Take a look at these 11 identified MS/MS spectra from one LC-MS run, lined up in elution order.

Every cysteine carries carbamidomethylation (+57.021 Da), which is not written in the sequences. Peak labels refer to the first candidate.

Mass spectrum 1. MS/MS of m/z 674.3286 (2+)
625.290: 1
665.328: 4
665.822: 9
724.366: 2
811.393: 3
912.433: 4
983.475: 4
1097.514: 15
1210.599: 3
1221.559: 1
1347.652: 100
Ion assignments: 625.29 -> y_5; 724.37 -> y_6; 811.39 -> y_7; 912.43 -> y_8; 983.48 -> y_9; 1097.51 -> y_10; 1210.60 -> y_11; 665.33 -> parent-H2O^2; 665.82 -> parent-NH3^2; 1347.65 -> parent
Ranked matches: {"HLNATSVSYAER": 0.99}
Precursor mass error: -11.3 ppm; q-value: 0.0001; Stretches of unproven order: S8-R12

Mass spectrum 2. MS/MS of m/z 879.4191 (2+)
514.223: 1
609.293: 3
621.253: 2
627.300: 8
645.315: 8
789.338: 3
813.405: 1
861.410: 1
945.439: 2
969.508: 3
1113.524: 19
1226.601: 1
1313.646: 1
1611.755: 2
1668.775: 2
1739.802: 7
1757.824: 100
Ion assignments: 621.25 -> y_8; 789.34 -> y_10; 945.44 -> y_11; 1113.52 -> y_13; 1226.60 -> y_14; 1313.65 -> y_15; 645.32 -> b_8; 813.41 -> b_10; 969.51 -> b_11; 1611.76 -> b_19; 1668.78 -> b_20; 514.22 -> b_7-H2O; 627.30 -> b_8-H2O; 1757.82 -> parent
Ranked matches: {"GAGGTTSIPARPAGEGSGSGA": 0.90}
Precursor mass error: -5.9 ppm; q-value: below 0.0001; Stretches of unproven order: G1-T6, P9-A10, P12-A13, G14-S19

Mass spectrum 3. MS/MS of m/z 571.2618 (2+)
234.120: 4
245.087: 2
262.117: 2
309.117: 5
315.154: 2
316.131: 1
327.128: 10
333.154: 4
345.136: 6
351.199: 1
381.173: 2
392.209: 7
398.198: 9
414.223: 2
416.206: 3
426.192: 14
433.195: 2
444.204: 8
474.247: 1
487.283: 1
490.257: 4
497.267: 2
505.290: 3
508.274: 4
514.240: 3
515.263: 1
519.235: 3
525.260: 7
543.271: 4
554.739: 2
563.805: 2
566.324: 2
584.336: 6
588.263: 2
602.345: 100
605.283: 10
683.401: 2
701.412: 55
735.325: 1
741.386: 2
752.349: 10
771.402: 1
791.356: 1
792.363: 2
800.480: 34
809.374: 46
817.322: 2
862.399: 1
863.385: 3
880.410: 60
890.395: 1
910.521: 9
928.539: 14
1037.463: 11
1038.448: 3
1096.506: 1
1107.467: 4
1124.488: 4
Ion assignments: 490.26 -> y_4; 605.28 -> y_5; 752.35 -> y_6; 809.37 -> y_7; 880.41 -> y_8; 514.24 -> y_9^2; 262.12 -> b_2; 333.15 -> b_3; 588.26 -> y_5-NH3; 735.33 -> y_6-NH3; 791.36 -> y_7-H2O; 862.40 -> y_8-H2O; 863.39 -> y_8-NH3; 245.09 -> b_2-NH3; 316.13 -> b_3-NH3; 519.24 -> b_5-H2O; 234.12 -> a_2
Ranked matches: {"NFAGFDSQQK": 0.99}
Precursor mass error: -9.6 ppm; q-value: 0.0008; Stretches of unproven order: S7-K10

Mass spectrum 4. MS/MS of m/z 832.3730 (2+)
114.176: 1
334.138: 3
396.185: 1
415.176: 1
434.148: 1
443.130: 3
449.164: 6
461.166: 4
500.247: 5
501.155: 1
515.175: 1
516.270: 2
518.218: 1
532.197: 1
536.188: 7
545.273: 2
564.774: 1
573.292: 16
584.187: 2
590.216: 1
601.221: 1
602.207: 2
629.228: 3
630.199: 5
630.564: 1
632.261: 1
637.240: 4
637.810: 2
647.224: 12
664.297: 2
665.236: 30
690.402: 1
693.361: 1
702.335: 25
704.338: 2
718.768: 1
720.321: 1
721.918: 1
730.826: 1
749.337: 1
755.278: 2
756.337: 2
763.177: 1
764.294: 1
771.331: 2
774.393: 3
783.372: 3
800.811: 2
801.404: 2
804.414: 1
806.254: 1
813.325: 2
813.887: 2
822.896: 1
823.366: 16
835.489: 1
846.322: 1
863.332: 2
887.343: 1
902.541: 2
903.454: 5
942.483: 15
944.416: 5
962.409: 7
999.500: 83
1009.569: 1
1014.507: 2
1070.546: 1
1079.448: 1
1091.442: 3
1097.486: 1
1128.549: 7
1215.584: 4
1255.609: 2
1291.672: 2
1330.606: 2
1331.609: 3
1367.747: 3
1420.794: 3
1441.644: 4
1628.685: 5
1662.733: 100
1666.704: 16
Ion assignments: 516.27 -> y_5; 573.29 -> y_6; 702.34 -> y_7; 801.40 -> y_8; 999.50 -> y_10; 500.25 -> y_10^2; 1128.55 -> y_11; 564.77 -> y_11^2; 1215.58 -> y_12; 1330.61 -> y_13; 334.14 -> b_3; 449.16 -> b_4; 536.19 -> b_5; 665.24 -> b_6; 863.33 -> b_8; 962.41 -> b_9; 1091.44 -> b_10; 1441.64 -> y_14-H2O; 647.22 -> b_6-H2O; 637.24 -> a_6; 823.37 -> parent-H2O^2; 415.18 -> int(SEPT); 1331.61 -> y_13 iso1
Ranked matches: {"GFEDSEPTVEGPNGTK": 0.99}
Precursor mass error: -3.5 ppm; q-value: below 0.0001; Stretches of unproven order: G1-E3, P7-T8, P12-K16
Probable co-eluting peptide: YNLSNGAPAPESVTNK, 2+, precursor 831.40. Ions: 720.32 -> b_7; 774.39 -> y_7; 942.48 -> y_9; 1070.55 -> y_11

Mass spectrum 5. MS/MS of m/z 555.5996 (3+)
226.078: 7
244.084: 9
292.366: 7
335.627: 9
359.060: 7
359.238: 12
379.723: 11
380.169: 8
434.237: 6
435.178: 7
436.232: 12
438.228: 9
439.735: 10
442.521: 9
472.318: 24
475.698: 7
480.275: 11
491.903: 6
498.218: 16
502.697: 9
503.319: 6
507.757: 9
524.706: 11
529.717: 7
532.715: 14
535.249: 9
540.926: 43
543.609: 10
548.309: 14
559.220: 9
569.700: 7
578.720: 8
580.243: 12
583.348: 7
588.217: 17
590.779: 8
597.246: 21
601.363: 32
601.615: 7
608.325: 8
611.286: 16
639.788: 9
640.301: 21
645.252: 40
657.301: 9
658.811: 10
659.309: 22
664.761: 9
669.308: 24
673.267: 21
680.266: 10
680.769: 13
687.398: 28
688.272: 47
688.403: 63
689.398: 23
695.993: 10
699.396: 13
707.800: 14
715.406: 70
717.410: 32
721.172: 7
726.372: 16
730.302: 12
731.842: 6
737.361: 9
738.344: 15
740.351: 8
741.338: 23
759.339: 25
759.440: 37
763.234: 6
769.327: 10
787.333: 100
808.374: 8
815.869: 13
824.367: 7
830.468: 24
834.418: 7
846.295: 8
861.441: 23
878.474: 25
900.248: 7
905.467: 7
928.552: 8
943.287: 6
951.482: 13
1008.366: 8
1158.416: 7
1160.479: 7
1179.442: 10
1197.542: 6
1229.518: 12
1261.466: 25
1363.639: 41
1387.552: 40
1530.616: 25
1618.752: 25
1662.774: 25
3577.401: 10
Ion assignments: 359.24 -> y_3; 472.32 -> y_4; 601.36 -> y_5; 715.41 -> y_6; 878.47 -> y_7; 439.74 -> y_7^2; 688.27 -> b_7; 787.33 -> b_8; 475.70 -> b_9^2; 532.72 -> b_10^2; 597.25 -> b_11^2; 583.35 -> y_5-H2O; 861.44 -> y_7-NH3; 480.28 -> y_8-H2O^2; 335.63 -> b_7-H2O^2; 769.33 -> b_8-H2O; 759.34 -> a_8
Ranked matches: {"ESHGGYGVYNELLAR": 0.90}
Precursor mass error: -11.1 ppm; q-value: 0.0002; Stretches of unproven order: E1-G7, L13-R15

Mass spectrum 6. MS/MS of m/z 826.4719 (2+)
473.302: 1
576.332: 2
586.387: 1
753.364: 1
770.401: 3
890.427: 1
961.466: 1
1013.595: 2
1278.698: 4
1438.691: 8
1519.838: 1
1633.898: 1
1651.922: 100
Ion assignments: 473.30 -> y_4; 586.39 -> y_5; 1013.60 -> y_9; 1278.70 -> b_12
Ranked matches: {"LSTVTHADQILVLNK": 0.90}
Precursor mass error: -0.7 ppm; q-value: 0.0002; Stretches of unproven order: L1-H6, A7-I10, L13-K15

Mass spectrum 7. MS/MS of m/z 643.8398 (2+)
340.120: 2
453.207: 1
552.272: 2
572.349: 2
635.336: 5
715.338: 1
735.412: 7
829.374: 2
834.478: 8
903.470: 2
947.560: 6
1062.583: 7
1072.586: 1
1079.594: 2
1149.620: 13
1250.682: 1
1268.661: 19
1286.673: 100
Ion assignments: 572.35 -> y_5; 735.41 -> y_6; 834.48 -> y_7; 947.56 -> y_8; 1062.58 -> y_9; 1149.62 -> y_10; 340.12 -> b_3; 453.21 -> b_4; 552.27 -> b_5; 715.34 -> b_6; 829.37 -> b_7; 635.34 -> parent-NH3^2; 1286.67 -> parent
Ranked matches: {"HSDIVYNLIGR": 0.99}
Precursor mass error: -10.0 ppm; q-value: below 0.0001; Stretches of unproven order: L8-R11

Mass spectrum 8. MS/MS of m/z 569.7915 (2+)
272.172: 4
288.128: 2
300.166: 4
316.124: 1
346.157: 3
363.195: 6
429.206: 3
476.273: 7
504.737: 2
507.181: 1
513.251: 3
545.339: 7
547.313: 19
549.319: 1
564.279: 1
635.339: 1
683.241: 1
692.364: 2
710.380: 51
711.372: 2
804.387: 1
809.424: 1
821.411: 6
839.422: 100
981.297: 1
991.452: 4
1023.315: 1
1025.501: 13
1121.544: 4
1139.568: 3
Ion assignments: 363.20 -> y_3; 476.27 -> y_4; 547.31 -> y_5; 710.38 -> y_6; 839.42 -> y_7; 1025.50 -> y_8; 513.25 -> y_8^2; 300.17 -> b_2; 429.21 -> b_3; 692.36 -> y_6-H2O; 821.41 -> y_7-H2O; 504.74 -> y_8-NH3^2; 272.17 -> a_2; 316.12 -> int(WE)
Ranked matches: {"LWEYAITSR": 0.99}
Precursor mass error: -11.8 ppm; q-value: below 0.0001; Stretches of unproven order: T7-R9

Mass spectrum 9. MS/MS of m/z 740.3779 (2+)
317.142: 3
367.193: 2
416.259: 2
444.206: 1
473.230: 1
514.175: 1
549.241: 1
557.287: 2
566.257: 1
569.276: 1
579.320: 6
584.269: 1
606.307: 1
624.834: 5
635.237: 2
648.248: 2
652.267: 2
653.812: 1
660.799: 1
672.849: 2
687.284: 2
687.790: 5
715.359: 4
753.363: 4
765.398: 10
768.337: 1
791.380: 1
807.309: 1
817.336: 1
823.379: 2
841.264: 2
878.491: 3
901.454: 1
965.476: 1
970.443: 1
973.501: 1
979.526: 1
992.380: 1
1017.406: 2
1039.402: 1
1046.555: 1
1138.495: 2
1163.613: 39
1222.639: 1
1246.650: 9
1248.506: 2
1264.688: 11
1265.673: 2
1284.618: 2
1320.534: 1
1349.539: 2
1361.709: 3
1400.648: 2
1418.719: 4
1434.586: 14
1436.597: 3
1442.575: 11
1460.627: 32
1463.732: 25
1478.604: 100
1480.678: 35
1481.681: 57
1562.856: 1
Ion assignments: 416.26 -> y_3; 579.32 -> y_4; 765.40 -> y_5; 878.49 -> y_6; 979.53 -> y_7; 1163.61 -> y_9; 317.14 -> b_3; 715.36 -> b_7; 1246.65 -> y_10-H2O; 584.27 -> b_6-H2O
Ranked matches: {"TNTPSTLWYLQR": 0.99}
Precursor mass error: -7.1 ppm; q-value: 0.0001; Stretches of unproven order: T1-T3, P4-S5, L10-R12

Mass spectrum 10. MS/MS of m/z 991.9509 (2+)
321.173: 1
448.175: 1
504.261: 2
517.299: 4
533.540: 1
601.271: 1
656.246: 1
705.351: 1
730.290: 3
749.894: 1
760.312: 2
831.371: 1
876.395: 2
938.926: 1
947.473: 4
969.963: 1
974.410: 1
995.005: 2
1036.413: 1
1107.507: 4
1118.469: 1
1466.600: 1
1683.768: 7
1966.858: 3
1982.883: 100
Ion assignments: 321.17 -> y_3; 517.30 -> y_5; 947.47 -> y_9; 1107.51 -> y_10; 504.26 -> b_4; 876.40 -> b_7; 1036.41 -> b_8; 1466.60 -> b_12; 760.31 -> y_14-NH3^2; 601.27 -> b_5-NH3; 1982.88 -> parent
Ranked matches: {"IWFGNEECPFDAPVSSK": 0.90}
Precursor mass error: -0.4 ppm; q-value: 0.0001; Stretches of unproven order: I1-G4, N5-E7, P9-A12, P13-V14, S15-K17

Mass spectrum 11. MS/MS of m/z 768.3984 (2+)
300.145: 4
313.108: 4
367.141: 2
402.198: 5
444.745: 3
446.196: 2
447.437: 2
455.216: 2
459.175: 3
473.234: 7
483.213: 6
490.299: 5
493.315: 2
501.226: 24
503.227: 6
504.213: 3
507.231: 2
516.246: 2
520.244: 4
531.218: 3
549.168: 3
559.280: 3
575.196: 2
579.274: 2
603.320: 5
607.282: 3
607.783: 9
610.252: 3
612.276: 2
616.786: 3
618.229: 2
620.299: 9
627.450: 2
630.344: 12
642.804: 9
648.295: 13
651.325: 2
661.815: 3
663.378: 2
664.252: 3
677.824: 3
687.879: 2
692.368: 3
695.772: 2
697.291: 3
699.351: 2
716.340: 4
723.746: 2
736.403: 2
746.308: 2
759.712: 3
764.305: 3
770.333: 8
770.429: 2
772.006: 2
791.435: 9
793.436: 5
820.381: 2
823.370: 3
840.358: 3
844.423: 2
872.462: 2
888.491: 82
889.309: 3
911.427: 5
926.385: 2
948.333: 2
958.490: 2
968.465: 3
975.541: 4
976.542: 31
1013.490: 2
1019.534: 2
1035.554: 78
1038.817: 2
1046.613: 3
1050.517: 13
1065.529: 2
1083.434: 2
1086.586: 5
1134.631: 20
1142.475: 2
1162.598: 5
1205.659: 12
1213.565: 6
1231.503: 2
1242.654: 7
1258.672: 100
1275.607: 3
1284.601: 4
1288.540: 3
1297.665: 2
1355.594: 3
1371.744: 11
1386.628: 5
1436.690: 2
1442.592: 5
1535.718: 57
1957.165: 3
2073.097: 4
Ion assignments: 692.37 -> y_5; 791.44 -> y_6; 888.49 -> y_7; 444.75 -> y_7^2; 1035.55 -> y_8; 1134.63 -> y_9; 1205.66 -> y_10; 501.23 -> b_6; 648.30 -> b_7; 313.11 -> b_4-H2O; 483.21 -> b_6-H2O; 473.23 -> a_6; 620.30 -> a_7
Ranked matches: {"GGSEAVFPVLQEFR": 0.90}
Precursor mass error: +2.8 ppm; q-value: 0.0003; Stretches of unproven order: G1-E4, L10-R14
Probable co-eluting peptide: YIPGQPEFLPFVK, 2+, precursor 767.91. Ions: 490.30 -> y_4; 559.28 -> b_5; 976.54 -> y_8; 1258.67 -> y_11

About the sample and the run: The sample comes from Periconia digitata. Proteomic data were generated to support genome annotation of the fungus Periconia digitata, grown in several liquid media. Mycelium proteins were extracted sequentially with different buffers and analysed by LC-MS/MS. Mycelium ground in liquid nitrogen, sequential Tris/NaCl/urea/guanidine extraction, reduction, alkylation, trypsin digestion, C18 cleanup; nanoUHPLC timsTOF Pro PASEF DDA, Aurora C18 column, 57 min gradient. The protease here was trypsin. The instrument was timsTOF Pro.